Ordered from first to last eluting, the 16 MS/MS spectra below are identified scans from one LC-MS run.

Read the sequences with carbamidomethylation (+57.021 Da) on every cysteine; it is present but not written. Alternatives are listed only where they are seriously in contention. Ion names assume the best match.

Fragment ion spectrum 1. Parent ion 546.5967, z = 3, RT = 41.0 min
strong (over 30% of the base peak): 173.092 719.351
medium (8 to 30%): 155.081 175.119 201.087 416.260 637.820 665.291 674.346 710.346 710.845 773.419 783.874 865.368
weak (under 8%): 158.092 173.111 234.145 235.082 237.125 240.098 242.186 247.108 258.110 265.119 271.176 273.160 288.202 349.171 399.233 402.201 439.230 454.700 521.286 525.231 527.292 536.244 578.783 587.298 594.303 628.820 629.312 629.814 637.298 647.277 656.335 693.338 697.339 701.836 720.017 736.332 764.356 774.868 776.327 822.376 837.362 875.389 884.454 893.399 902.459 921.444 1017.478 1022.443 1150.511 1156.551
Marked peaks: y11^2 (719.351); a2 (173.092); b2 (201.087); y5 (674.346); y1 (175.119); y10^2 (637.820); y12^2 (783.874); b7 (865.368); y3 (416.260); y11-17^2 (710.845); y11-18^2 (710.346); y6 (773.419); y12-18^2 (774.868); y8 (1017.478); y2 (288.202); y1-17 (158.092); y7 (902.459); y5-18 (656.335); y2-17 (271.176); int YT (265.119); int YTRD (536.244); y9^2 (587.298); b6 (736.332); y3-17 (399.233); int YT-28 (237.125); y4^2 (273.160); y9-17^2 (578.783); y7-18 (884.454); int EQ (258.110); y10-17^2 iso1 (629.814); int EQ-18 (240.098); y10-18^2 (628.820); int YT-18 (247.108); y9-17 (1156.551); y10-17^2 (629.312); y4-18 (527.292)
ID: AEYTRDEVEEQLR
Posterior probability: 99%
PTMs: none
Intensity explained: 78%
Protein match: SPFH domain-containing protein (Rmet_3459, Q1LHP5)
Neutral mass: 1636.768 Da

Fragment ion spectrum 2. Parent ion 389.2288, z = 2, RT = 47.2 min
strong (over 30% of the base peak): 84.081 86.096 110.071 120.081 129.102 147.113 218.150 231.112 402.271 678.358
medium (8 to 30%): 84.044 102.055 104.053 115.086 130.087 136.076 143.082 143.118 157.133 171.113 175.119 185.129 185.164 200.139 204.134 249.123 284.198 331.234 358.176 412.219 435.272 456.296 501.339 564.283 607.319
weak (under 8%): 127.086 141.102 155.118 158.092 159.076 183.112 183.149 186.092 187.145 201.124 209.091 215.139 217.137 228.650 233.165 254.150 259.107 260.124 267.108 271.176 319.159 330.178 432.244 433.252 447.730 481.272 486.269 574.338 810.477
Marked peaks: imm L/I (86.096); imm K-17 (84.081); imm F (120.081); y2 (218.150); y4 (402.271); y1 (147.113); y1-18 (129.102); a2 (249.123); y5 (501.339); y3 (331.234); b3-18 (358.176); y1-17 (130.087); y2-18 (200.139); int VAL (284.198); imm E-18 (84.044); a1 (102.055); y2-17 (201.124); b2-18 (259.107)
ID: EFVALAK
Posterior probability: 99%
PTMs: none
Intensity explained: 53%
Protein match: Extra-cytoplasmic solute receptor protein (bug, Q1LGD1)
Neutral mass: 776.443 Da

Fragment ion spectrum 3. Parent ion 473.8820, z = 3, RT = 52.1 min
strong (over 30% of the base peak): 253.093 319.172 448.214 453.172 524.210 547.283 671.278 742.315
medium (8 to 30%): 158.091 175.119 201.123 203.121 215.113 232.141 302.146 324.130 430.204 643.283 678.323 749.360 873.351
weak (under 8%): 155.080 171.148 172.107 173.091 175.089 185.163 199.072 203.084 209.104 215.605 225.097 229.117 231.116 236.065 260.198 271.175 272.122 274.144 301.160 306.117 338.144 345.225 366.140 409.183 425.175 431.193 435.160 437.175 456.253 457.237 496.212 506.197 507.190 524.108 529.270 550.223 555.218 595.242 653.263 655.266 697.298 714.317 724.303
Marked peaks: y4 (448.214); y5 (547.283); b5 (524.210); b7 (742.315); y3 (319.172); b6 (671.278); b2 (253.093); b4 (453.172); y6 (678.323); y1 (175.119); b3 (324.130); y1-17 (158.091); int MV-28 (203.121); y4-18 (430.204); a6 (643.283); y3-17 (302.146); y2-17 (215.113); b8 (873.351); y7 (749.360); int VE-28 (201.123); y2 (232.141); int MV (231.116); int HA (209.104); a7 (714.317); y4-17 (431.193); int VE (229.117); a5 (496.212); b3-18 (306.117); b5-18 (506.197); int AM-28 (175.089); b6-18 (653.263); y5^2 (274.144); int AM (203.084); b4-18 (435.160); a4 (425.175); b7-18 (724.303); y4-18^2 (215.605); y3-18 (301.160); int AEA (272.122); a2 (225.097); int HAE (338.144); y5-18 (529.270); int HAEA (409.183)
ID: DHAEAFAMVESGR
Posterior probability: 99%
PTMs: none
Intensity explained: 92%
Protein match: ABC-type transporter, periplasmic component, probable glutamate and aspartate transporter (Rmet_2540, Q1LKA9)
Neutral mass: 1418.624 Da

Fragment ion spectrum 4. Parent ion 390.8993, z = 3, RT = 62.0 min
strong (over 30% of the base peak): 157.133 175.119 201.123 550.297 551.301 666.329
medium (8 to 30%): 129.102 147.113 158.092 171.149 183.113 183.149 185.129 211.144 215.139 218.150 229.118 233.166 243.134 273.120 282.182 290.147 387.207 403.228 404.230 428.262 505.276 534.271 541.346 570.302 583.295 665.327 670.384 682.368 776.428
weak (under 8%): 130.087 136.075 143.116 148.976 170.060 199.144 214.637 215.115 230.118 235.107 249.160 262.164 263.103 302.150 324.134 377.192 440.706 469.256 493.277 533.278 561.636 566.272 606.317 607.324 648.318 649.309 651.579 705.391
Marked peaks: y1 (175.119); a2 (157.133); y3 (404.230); b3 (282.182); y7 (776.428); y1-17 (158.092); y4 (505.276); b2 (185.129); y6 (705.391); y5 (606.317)
ID: ALPLAVTTTQR
Posterior probability: 99%
PTMs: none
Intensity explained: 22%
Protein match: Extra-cytoplasmic Solute Receptor (bug, Q1LIR8)
Neutral mass: 1169.676 Da

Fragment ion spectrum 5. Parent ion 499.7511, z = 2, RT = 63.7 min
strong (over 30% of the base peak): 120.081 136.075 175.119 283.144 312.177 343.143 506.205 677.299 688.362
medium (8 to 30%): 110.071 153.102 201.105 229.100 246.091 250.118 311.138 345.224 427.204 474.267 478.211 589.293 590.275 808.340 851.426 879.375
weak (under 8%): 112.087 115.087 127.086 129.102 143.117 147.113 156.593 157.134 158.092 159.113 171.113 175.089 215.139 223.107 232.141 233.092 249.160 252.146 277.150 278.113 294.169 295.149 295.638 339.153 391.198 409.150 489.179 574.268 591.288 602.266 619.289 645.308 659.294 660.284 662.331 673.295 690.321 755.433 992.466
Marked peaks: imm Y (136.075); imm F (120.081); y6 (688.362); y1 (175.119); a2 (283.144); y5 (589.293); y4 (474.267); y7 (851.426); y3 (345.224); b2 (311.138); y1-17 (158.092); y5^2 (295.149); imm R-17 (112.087); y2 (232.141)
ID: FYVDELGR
Posterior probability: 99%
PTMs: none
Intensity explained: 39%
Protein match: Bifunctional adenosylcobalamin biosynthesis protein (cobU, Q1LJM4)
Neutral mass: 997.488 Da

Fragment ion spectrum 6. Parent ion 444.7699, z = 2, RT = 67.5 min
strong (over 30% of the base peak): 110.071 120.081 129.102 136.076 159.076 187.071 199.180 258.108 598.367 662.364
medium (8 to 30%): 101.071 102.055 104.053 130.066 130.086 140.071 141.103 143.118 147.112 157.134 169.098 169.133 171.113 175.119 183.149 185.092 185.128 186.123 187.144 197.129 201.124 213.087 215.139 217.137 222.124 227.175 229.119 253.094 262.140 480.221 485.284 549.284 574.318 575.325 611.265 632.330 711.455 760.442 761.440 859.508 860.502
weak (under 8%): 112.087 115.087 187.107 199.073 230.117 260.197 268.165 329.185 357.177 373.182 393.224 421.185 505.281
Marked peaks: a2 (199.180); y6-64 (598.367); y6 (662.364); y5-64 (485.284); y1 (175.119); b2 (227.175); y5 (549.284); imm M (104.053); y7-64 (711.455); imm R-17 (112.087)
ID: LLLGM(+15.99)GLR
Posterior probability: 90%
PTMs: oxidation on M5
Intensity explained: 25%
Protein match: Phosphoenolpyruvate-protein phosphotransferase (ptsI, Q1LRU4)
Neutral mass: 887.525 Da

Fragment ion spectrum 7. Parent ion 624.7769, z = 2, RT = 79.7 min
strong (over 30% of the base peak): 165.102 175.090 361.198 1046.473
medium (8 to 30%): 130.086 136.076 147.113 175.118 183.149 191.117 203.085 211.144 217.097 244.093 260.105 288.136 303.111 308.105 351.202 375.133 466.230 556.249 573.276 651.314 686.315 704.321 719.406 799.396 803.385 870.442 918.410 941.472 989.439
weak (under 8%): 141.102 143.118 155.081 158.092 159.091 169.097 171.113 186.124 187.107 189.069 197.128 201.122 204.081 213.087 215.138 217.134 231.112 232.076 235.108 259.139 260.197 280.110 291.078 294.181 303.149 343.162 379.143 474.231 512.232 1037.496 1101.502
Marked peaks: y2 (361.198); a2 (175.090); y9 (1046.473); y5 (704.321); b3 (260.105); y6 (803.385); y4 (573.276); y1 (175.118); b2 (203.085); y7 (918.410); y5-18 (686.315); int GAD (244.093); y4-17 (556.249); y8 (989.439); int MGAD (375.133); int GADV (343.162); imm W (159.091); int PD (213.087); y1-17 (158.092); int MG (189.069)
ID: AMGADVMPDWR
Posterior probability: 99%
PTMs: none
Intensity explained: 51%
Protein match: GCN5-related N-acetyltransferase (Rmet_2910, Q1LJ93)
Neutral mass: 1247.539 Da
Likely interfering peptide: FCAALGYDGFK (2+, m/z 624.79): y1 (147.113); y2 (294.181); b2 (308.105); y3 (351.202); b3 (379.143); y4 (466.230); y7 (799.396); y9 (941.472); y10 (1101.502)

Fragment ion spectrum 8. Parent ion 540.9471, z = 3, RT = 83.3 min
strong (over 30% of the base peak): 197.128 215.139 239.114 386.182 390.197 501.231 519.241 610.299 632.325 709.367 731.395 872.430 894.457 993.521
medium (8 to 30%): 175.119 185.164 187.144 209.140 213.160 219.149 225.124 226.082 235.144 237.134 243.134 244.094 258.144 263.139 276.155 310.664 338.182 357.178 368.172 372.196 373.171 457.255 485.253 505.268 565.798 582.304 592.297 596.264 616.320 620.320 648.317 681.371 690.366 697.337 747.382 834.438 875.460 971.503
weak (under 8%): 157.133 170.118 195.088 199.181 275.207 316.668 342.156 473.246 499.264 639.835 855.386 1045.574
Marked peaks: a2 (215.139); y5 (632.325); b6-18 (709.367); y4 (519.241); y7 (894.457); b5-18 (610.299); y6 (731.395); int FTH (386.182); b7-18 (872.430); int TH (239.114); y8 (993.521); y4-18 (501.231); y9^2 (565.798); int THV (338.182); int HV-28 (209.140); y2-18 (258.144); int VL-28 (185.164); int HV (237.134); int FTH-18 (368.172); b2 (243.134); int FTHV (485.253); int EN (244.094); y3-17 (373.171); b10^2 (616.320); y2 (276.155); b2-18 (225.124); int EN-18 (226.082); int VL (213.160); int VY-28 (235.144); int VY (263.139); b3-18 (372.196); b8-18 (971.503); int YVLE (505.268); int LEN (357.178); y5^2 (316.668); int LFTH (499.264)
ID: ELFTHVYVLENEK
Posterior probability: 99%
PTMs: none
Intensity explained: 69%
Protein match: Stringent starvation protein A (sspA, Q1LIC7)
Neutral mass: 1619.819 Da

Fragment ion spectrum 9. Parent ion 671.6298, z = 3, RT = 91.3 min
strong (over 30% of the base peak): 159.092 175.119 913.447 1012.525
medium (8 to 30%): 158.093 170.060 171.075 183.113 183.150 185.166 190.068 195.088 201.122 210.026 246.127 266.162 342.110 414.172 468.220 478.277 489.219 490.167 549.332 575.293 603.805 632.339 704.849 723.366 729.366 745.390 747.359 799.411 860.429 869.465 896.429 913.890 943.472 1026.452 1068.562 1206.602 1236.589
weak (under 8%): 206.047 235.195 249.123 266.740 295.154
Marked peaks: imm W (159.092); y7 (913.447); y8 (1012.525); y1 (175.119); y10 (1206.602); y10^2 (603.805); y7-17 (896.429); y6 (799.411); b4 (490.167); y16^2 (913.890); y12^2 (704.849); int GH (195.088); y9^2 (575.293); y3-17 (468.220); int TV (201.122); int TV-18 (183.113); y1-17 (158.093)
ID: WGDMDAMGHVNNTVYFR
Posterior probability: 99%
PTMs: none
Intensity explained: 51%
Protein match: Thioesterase superfamily (Rmet_1151, Q1LP89)
Neutral mass: 2011.868 Da

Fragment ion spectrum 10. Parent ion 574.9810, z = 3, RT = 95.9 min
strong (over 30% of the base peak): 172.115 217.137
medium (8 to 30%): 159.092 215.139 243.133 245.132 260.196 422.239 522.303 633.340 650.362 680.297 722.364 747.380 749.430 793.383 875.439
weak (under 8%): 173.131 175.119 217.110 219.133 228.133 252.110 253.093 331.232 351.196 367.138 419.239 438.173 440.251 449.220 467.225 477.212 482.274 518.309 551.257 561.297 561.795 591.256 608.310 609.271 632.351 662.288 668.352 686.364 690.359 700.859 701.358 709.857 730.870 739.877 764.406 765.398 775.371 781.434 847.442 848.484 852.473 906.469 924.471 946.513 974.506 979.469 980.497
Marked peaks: y6 (749.430); b8 (875.439); y5 (650.362); b5 (633.340); y4 (522.303); b7 (747.380); a8 (847.442); y1 (175.119); b9 (974.506); a9 (946.513); b4 (518.309); b6 (690.359); b3 (419.239); y5-18 (632.351); b13-17^2 (709.857)
ID: RVYVDGGQVVQSFLR
Posterior probability: 99%
PTMs: none
Intensity explained: 27%
Protein match: Deaminase-reductase (RibD domain) (Rmet_5103, Q1LD14)
Neutral mass: 1721.921 Da

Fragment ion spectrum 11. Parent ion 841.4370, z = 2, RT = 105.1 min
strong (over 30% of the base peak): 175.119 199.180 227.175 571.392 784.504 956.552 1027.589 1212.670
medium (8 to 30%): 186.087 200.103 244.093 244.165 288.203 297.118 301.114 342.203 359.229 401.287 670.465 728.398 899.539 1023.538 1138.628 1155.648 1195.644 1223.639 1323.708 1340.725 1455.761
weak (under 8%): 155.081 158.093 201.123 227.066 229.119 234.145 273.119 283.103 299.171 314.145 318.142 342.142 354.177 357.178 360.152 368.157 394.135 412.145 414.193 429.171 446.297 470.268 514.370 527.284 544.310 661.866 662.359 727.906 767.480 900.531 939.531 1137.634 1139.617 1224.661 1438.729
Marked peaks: y9 (1023.538); y11 (1223.639); b4-18 (342.142); b3 (273.119); y12^2 (661.866); b4 (360.152)
ID: SGQSVSISDTEFALLK
Posterior probability: 90%
PTMs: none
Intensity explained: 4%
Protein match: DNA-binding response regulator in two-component regulatory system with EnvZ (ompR, Q1LR25)
Neutral mass: 1680.859 Da
Likely interfering peptide: LLDQGQAGDNVGLLLR (2+, m/z 841.46): y1 (175.119); b2 (227.175); y2 (288.203); b3 (342.203); y3 (401.287); y4 (514.370); b5 (527.284); y5 (571.392); y6 (670.465); y7 (784.504); y9 (956.552); y10 (1027.589); y11 (1155.648); y12 (1212.670); y13 (1340.725); y14 (1455.761)

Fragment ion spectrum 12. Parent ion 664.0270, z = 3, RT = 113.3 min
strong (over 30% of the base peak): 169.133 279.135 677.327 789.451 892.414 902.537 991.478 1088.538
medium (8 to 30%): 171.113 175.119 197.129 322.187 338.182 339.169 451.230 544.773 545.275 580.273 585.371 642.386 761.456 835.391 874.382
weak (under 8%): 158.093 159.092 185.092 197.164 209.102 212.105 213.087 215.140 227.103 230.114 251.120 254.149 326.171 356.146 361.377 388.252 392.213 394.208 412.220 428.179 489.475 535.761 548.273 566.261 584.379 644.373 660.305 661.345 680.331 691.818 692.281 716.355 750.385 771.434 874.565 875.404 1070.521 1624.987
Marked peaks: y8 (892.414); int PV-28 (169.133); b7 (789.451); y5 (677.327); b8 (902.537); y10 (1088.538); y9 (991.478); int PV (197.129); y2 (322.187); b6 (642.386); int LG (171.113); y7 (835.391); y1 (175.119); y3 (451.230); a7 (761.456); y10^2 iso1 (545.275); y5^2 (339.169); y4 (580.273); y10^2 (544.773); int PVG (254.149); int PVGGT (412.220); b7-18 (771.434); int PE (227.103); y5-17 (660.305); int PEE (356.146); y1-17 (158.093); y10-18 (1070.521); int LT (215.140)
ID: KLTELGFIPVGGTPEEFR
Posterior probability: 99%
PTMs: none
Intensity explained: 71%
Protein match: Extra-cytoplasmic Solute Receptor (bug, Q1LGY3)
Neutral mass: 1989.059 Da

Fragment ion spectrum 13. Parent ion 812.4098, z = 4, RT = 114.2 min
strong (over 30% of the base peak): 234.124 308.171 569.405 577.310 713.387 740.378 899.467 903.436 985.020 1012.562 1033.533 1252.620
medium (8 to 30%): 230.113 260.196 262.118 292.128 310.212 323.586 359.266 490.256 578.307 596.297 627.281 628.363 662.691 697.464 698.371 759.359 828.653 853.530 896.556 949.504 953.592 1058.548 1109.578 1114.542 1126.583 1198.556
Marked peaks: b7 (740.378); b6 (577.310); b3 (308.171); b8 (903.436); y5 (569.405); int PIV (310.212); y7 (697.464); b10-18 (1114.542); y2 (260.196); y9 (896.556); y3 (359.266)
ID: HGIPTAYYQTFSDAAGAHAYIDAQGAPIVIK
Posterior probability: 90%
PTMs: none
Intensity explained: 36%
Protein match: Phosphoribosylamine--glycine ligase (purD, Q1LQA6)
Neutral mass: 3245.610 Da

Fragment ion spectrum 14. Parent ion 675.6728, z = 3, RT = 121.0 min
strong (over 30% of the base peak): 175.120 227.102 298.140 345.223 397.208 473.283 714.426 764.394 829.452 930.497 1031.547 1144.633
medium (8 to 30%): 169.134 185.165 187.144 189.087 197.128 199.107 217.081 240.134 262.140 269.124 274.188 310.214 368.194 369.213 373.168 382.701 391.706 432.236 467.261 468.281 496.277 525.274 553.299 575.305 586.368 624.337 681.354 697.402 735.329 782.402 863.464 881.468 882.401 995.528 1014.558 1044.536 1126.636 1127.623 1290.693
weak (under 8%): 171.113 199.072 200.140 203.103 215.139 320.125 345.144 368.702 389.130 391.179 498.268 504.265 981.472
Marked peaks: a2 (189.087); y7 (882.401); b7 (735.329); b2 (217.081); y5 (575.305); b12 (1290.693); y3-18 (373.168); y2 (262.140); b10 (1044.536); y8 (981.472); y3 (391.179); b4 (389.130); y4 (504.265); b2-18 (199.072)
ID: DTGDFAKPVLVFCAIEDK
Posterior probability: 90%
PTMs: only the fixed ones
Intensity explained: 14%
Protein match: Riboflavin biosynthesis protein RibD (ribD, Q1LJW5)
Neutral mass: 2023.997 Da

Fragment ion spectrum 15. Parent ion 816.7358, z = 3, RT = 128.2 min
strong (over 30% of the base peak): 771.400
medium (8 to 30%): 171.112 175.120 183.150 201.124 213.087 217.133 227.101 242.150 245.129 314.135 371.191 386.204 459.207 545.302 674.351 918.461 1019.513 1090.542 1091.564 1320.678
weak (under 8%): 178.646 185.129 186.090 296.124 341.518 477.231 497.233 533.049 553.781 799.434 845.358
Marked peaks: y6 (771.400); y8 (1019.513); y7 (918.461); y6^2 (386.204); y1 (175.120); b3 (242.150); y4 (545.302); int PD (213.087); y5 (674.351); y9 (1090.542); int PDT (314.135); int ELQ (371.191); int FP (245.129); int GL (171.112); int FP-28 (217.133); int PE (227.101); int PDT-18 (296.124); b2 (185.129)
ID: LAGLETPSFPDTEATFPELQER
Posterior probability: 90%
PTMs: none
Intensity explained: 73%
Protein match: DUF1993 domain-containing protein (Rmet_1570, Q1LN23)
Neutral mass: 2447.186 Da

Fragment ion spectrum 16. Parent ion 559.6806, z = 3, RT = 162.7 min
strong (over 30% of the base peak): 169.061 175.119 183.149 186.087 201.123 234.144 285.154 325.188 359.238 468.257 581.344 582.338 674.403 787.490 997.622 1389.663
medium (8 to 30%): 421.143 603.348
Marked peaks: y9 (997.622); y7 (787.490); y6 (674.403); y3 (359.238); b5 (581.344); y1 (175.119); int PNL (325.188); b4 (468.257); b11^2 (603.348)
ID: KQPNLVPLLAMLLAR
Posterior probability: 99%
PTMs: none
Intensity explained: 60%
Protein match: Transferase/phosphorylase (Rmet_0274, Q1LRR6)
Neutral mass: 1676.020 Da

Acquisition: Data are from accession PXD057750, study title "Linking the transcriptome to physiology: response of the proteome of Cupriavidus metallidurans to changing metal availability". Origin (species): Cupriavidus metallidurans CH34. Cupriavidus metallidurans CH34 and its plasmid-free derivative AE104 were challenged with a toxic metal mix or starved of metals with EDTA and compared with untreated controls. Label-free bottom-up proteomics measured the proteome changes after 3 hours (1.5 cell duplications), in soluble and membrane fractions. Sample details: medium: Tris-buffered mineral salt medium with sodium gluconate. Protease for the digest: trypsin. For these measurements the instrument was Orbitrap Exploris 480 and fragmentation was done by HCD.